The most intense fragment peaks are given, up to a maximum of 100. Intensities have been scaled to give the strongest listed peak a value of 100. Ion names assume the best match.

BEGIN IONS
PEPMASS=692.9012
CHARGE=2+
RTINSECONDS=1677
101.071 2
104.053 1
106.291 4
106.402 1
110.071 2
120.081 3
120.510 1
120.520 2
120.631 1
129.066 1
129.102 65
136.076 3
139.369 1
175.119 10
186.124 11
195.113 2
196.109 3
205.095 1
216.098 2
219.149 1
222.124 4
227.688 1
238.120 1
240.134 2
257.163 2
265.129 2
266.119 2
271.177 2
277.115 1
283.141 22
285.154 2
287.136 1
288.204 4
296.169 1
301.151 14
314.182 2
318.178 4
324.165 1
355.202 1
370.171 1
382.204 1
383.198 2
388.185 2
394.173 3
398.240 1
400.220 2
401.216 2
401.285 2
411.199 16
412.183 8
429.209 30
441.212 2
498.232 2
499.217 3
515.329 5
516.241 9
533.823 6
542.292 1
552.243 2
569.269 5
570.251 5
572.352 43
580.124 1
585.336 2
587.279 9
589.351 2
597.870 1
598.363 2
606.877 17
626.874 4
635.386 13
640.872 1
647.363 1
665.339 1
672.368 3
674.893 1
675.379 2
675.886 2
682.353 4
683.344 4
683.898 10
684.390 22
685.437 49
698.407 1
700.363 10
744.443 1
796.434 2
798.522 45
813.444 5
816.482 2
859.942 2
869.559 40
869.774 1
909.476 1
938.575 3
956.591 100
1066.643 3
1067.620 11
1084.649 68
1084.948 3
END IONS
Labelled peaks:
m/z 101.071: imm Q
m/z 175.119: y1
m/z 186.124: int(GK)
m/z 216.098: int(QS)
m/z 257.163: int(KQ)
m/z 271.177: y2-NH3
m/z 283.141: b3-H2O
m/z 285.154: int(IGN)
m/z 287.136: int(QSA)
m/z 288.204: y2
m/z 301.151: b3
m/z 314.182: int(GKQ)
m/z 398.240: int(IIGN)
m/z 400.220: int(QSAI)
m/z 401.216: a4
m/z 401.285: y3
m/z 411.199: b4-H2O
m/z 412.183: b4-NH3
m/z 429.209: b4
m/z 498.232: b5-H2O
m/z 499.217: b5-NH3
m/z 515.329: y4
m/z 516.241: b5
m/z 533.823: y10-H2O++
m/z 569.269: b6-H2O
m/z 570.251: b6-NH3
m/z 572.352: y5
m/z 587.279: b6
m/z 597.870: y11-H2O++
m/z 598.363: y11-NH3++
m/z 606.877: y11++
m/z 626.874: y12-NH3++
m/z 635.386: y12++
m/z 672.368: a7
m/z 682.353: b7-H2O
m/z 683.344: b7-NH3
m/z 683.898: p-H2O++
m/z 684.390: p-NH3++
m/z 685.437: y6
m/z 700.363: b7
m/z 798.522: y7
m/z 813.444: b8
m/z 869.559: y8
m/z 938.575: y9-H2O
m/z 956.591: y9
m/z 1066.643: y10-H2O
m/z 1067.620: y10-NH3
m/z 1084.649: y10
Peptide call: DGKQSAIIGNILR
Estimated confidence: 99%
Chemical formula: C59H105N19O19; Calculated monoisotopic mass: 1383.7834 Da; Intensity explained: 80%; From protein: Small ribosomal subunit protein uS15 (rps15, Q6LWX5); Protein's organism: Methanococcus maripaludis

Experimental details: Organisms in this study: Nitratidesulfovibrio vulgaris str. Hildenborough and Methanococcus maripaludis S2. Experimental condition: treatment: monoculture; material: whole cells; medium: CCMA medium, anaerobic, 37 °C; time: stationary phase. Digestion enzyme: trypsin. Instrument: Orbitrap Exploris 480 (fragmentation by HCD).